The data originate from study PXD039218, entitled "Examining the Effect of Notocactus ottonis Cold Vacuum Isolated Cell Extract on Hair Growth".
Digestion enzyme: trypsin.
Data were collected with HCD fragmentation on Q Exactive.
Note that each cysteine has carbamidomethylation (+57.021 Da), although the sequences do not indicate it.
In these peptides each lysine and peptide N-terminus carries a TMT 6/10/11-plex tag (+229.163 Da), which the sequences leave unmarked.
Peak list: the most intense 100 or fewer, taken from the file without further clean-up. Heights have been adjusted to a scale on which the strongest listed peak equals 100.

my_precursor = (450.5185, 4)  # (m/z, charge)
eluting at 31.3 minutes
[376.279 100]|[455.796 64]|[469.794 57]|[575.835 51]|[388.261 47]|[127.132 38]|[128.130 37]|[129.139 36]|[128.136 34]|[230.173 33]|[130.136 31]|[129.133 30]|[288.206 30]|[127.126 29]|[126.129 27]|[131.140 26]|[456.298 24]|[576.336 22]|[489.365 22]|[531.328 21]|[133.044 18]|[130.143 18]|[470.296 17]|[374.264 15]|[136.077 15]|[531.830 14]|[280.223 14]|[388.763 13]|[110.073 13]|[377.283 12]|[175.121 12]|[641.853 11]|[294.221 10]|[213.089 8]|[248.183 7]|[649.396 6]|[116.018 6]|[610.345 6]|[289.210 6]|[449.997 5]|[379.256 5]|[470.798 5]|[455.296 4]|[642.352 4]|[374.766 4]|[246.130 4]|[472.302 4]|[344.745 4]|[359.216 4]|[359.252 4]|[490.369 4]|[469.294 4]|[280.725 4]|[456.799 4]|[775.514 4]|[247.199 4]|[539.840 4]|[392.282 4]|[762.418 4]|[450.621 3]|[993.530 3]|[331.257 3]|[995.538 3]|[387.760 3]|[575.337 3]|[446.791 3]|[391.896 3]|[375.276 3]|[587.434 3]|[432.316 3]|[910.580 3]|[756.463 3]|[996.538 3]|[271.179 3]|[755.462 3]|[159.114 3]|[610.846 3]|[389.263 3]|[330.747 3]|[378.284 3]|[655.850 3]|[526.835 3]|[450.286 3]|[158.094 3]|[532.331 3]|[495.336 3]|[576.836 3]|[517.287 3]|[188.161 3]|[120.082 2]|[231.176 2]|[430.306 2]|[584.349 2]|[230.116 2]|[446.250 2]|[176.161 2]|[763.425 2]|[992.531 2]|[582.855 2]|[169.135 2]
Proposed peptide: KTSYPDCIK [confident, 99%]
Modifications: only the fixed ones | Mass error: +10.1 ppm | Bonds covered: 7 of 8 | Order not shown by the fragments: P5-D6
What each peak is: {"376.279": "y1", "469.794": "b4²⁺", "575.835": "b6²⁺", "388.261": "b3²⁺", "127.132": "tag reporter", "128.130": "tag reporter", "129.139": "tag reporter", "128.136": "tag reporter", "230.173": "cleaved tag", "130.136": "tag reporter", "129.133": "tag reporter", "127.126": "tag reporter", "126.129": "tag reporter", "131.140": "tag reporter", "576.336": "b6²⁺ 13C", "489.365": "y2", "133.044": "immonium C(cam)", "130.143": "tag reporter", "470.296": "b4²⁺ 13C", "136.077": "immonium Y", "388.763": "b3²⁺ 13C", "377.283": "y1 13C", "294.221": "b1²⁺", "213.089": "int. PD", "649.396": "y3", "379.256": "b3-H2O²⁺", "470.798": "b4²⁺ 13C2", "344.745": "b2²⁺", "359.252": "y1-NH3", "490.369": "y2 13C", "775.514": "b3", "587.434": "b1", "389.263": "b3²⁺ 13C2", "378.284": "y1 13C2", "655.850": "b7²⁺", "576.836": "b6²⁺ 13C2", "231.176": "cleaved tag 13C"}